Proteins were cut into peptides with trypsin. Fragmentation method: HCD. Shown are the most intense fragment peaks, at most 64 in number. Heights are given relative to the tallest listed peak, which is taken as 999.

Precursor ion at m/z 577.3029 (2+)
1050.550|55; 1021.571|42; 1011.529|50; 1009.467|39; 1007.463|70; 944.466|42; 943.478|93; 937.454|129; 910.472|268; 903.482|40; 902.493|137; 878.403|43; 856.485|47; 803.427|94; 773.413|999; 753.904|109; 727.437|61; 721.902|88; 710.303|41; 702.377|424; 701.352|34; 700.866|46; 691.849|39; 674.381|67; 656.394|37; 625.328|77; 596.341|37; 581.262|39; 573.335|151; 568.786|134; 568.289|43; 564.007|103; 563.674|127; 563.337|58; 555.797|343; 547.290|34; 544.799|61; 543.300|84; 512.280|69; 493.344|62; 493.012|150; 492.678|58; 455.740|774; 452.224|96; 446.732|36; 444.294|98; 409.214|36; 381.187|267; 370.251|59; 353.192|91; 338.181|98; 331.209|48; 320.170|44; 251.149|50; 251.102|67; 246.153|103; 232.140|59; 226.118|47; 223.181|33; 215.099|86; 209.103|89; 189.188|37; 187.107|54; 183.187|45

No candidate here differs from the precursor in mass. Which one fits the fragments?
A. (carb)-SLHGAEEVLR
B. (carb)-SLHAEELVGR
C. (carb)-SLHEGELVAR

Option B, (carb)-SLHAEELVGR. Match counts for b and y ions: 5 for A, 13 for B and 6 for C.

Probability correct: 99%
Fragment annotation:
773.413: y7
455.740: y8(2+)
702.377: y6
910.472: y8
381.187: b3
573.335: y5
568.786: precursor-NH3(2+)
444.294: y4
452.224: b4
353.192: a3
209.103: HA internal
512.280: y9(2+)
232.140: y2
251.149: LH internal
331.209: y3
226.118: b2-H2O
710.303: b6
581.262: b5
446.732: y8-H2O(2+)